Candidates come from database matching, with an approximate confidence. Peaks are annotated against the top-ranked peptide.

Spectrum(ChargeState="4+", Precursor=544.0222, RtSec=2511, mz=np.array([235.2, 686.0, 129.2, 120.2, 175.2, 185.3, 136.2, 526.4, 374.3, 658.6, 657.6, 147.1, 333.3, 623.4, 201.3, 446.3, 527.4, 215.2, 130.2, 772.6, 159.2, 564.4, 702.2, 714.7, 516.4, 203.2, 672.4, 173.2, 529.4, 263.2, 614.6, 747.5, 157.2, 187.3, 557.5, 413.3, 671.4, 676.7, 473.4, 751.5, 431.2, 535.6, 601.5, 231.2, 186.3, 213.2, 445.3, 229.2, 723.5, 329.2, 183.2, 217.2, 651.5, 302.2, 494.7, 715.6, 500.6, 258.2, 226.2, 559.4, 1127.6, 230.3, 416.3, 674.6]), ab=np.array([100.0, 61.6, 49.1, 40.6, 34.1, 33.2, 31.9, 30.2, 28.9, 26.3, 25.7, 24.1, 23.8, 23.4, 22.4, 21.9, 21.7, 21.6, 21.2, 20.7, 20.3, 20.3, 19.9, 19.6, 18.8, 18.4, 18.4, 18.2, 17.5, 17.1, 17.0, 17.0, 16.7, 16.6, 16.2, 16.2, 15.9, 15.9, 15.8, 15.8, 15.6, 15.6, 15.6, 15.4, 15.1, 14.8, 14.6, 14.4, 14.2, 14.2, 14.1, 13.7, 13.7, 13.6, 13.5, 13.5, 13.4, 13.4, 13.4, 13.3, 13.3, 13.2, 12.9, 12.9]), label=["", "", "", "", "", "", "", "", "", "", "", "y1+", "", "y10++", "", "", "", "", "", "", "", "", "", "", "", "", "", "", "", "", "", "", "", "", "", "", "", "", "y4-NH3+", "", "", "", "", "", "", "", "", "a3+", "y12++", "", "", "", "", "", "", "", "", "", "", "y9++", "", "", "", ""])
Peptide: AGKITEQEAQEM(ox)VDHLVMK
Confidence: tentative, 50%
Also possible: AGKITEQEAQEMVDHLVM(ox)K [doubtful, 35%]
The site of the modification is ambiguous.
Organism: Escherichia coli

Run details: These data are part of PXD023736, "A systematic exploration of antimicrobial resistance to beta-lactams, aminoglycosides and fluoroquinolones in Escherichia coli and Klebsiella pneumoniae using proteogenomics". This sample is of Escherichia coli origin. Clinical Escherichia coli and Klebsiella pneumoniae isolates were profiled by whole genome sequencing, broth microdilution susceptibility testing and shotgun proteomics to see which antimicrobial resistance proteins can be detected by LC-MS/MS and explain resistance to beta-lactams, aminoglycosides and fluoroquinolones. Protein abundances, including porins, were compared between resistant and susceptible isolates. Sample conditions: material: cell pellet; medium: Mueller-Hinton II broth; time: overnight culture. The enzyme used for digestion was trypsin. The fragmentation method was HCD, and the measurements were made on Orbitrap Fusion Lumos. The fragment scans are low resolution (about ±0.5 m/z).